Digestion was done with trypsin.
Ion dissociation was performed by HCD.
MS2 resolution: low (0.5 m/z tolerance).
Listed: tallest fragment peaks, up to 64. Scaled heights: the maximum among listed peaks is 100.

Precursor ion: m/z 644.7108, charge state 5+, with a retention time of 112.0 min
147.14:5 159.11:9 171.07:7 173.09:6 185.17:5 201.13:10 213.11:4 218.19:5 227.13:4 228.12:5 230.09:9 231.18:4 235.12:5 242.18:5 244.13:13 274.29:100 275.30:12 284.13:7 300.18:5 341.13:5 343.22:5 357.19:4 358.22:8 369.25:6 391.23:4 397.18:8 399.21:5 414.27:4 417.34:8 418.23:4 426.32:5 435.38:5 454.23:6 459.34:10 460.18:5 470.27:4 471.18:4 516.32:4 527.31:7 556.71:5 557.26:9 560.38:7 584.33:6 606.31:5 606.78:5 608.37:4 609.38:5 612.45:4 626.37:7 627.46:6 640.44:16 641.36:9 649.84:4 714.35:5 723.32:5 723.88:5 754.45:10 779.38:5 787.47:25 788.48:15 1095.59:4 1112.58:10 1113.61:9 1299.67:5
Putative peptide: KDPEGLFLQDNIVAEFSVDENGH(cam)MSATAK
Assignment confidence: very weak, 25%
Other contenders: KDPEGLFLQDNIVAEFSVDE(cam)NGHMSATAK, very weak, 5%
Positional isomers that this scan does not fully resolve.
Observed mass: 3218.518 Da
Explained peaks (first sequence): 147.14 is y1 | 201.13 is y2-NH3 | 218.19 is y2 | 227.13 is b2-NH3 | 244.13 is b2 | 341.13 is b3 | 459.34 is y5-H2O | 470.27 is b4 | 527.31 is b5 | 608.37 is y6 | 609.38 is y11++ | 640.44 is b6 | 787.47 is b7 | 788.48 is b7 isotope | 1299.67 is y12-NH3